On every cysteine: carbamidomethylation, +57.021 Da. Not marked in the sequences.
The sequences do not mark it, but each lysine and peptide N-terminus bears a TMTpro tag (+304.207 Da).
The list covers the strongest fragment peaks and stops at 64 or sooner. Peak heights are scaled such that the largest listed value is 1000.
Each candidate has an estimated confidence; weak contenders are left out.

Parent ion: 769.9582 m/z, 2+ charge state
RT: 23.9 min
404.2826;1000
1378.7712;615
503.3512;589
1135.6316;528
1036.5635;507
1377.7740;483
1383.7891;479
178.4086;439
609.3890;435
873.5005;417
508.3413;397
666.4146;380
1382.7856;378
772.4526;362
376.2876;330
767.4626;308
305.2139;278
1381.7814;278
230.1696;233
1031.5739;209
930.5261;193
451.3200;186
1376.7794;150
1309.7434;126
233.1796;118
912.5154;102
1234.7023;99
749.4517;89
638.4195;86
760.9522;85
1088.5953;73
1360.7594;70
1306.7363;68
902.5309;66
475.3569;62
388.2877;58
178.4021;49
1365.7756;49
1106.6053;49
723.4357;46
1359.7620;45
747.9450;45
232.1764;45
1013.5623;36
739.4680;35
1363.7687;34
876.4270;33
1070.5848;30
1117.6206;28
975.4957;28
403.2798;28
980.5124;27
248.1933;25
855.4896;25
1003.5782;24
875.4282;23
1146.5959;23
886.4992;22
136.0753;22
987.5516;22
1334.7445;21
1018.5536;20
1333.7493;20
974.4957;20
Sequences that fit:
1) VVYTYTGK (confident)
Mods: only the fixed ones; Chemical formula: C60[13C]14H117N11[15N]4O19; Theoretical neutral mass: 1537.9001 Da; Protein: Cleavage and polyadenylation specificity factor subunit 6 (CPSF6, Q16630); Organism: Homo sapiens; Cleavage: one end was not made by the enzyme; Residues the ladder does not order: none
Annotated peaks:
451.32: y1
508.34: y2
609.39: y3
772.45: y4
873.50: y5
1036.56: y6
1135.63: y7
404.28: b1
503.35: b2
666.41: b3
767.46: b4
930.53: b5
1031.57: b6
1088.60: b7
855.49: y5-18
1018.55: y6-18
1117.62: y7-18
749.45: b4-18
912.52: b5-18
1013.56: b6-18
1070.58: b7-18
376.29: a1
475.36: a2
638.42: a3
739.47: a4
902.53: a5
1003.58: a6
760.95: parent-18(2+)
136.08: imm(Y)
305.21: cleaved tag

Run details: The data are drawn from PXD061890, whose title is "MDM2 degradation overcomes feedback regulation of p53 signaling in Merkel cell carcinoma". organism=Homo sapiens. Enzyme: trypsin. Fragmentation by HCD; spectra measured on Orbitrap Fusion Lumos.